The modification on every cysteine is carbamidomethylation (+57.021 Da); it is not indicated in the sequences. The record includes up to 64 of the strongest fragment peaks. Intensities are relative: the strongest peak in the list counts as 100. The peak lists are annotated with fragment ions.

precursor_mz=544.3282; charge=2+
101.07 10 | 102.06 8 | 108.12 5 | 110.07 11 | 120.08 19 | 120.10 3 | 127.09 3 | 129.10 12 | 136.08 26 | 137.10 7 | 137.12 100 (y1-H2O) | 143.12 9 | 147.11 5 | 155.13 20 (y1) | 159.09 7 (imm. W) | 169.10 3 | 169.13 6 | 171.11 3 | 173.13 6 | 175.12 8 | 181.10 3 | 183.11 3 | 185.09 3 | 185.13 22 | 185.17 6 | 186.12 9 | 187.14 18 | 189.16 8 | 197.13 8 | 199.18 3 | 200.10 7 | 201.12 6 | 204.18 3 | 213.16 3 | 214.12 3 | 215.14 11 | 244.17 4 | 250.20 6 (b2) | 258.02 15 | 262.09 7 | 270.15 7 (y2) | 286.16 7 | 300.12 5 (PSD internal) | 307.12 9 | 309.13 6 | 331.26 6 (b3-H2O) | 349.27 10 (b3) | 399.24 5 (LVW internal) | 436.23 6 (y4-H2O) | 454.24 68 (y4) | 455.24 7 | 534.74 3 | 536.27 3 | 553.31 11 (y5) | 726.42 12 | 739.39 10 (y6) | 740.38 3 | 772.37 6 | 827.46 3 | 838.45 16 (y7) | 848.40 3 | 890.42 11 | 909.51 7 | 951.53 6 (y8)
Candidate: K(+8.01)LVWVPSDK(+8.01)
Match confidence: 0.99
Other candidates: none in contention
PTMs: a heavy SILAC label on K1 and a heavy SILAC label on K9 | Intensity explained: 43% | Cleavages seen: 7 of 8 | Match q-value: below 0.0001 | Protein: Myosin-9 (MYH9, P35579) | Position in protein: 30-38 | Order not shown by the fragments: P6-S7

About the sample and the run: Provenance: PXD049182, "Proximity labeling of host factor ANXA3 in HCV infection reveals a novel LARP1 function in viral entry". Conditions of this sample: organism: Homo sapiens; hepatitis C virus; strain: Huh7.5; material: cell lysate streptavidin pull-down; extract: biotinylated proteins, streptavidin enrichment, in-gel trypsin digest. Protein digestion was performed with trypsin. Fragment spectra were generated by HCD and measured on Q Exactive.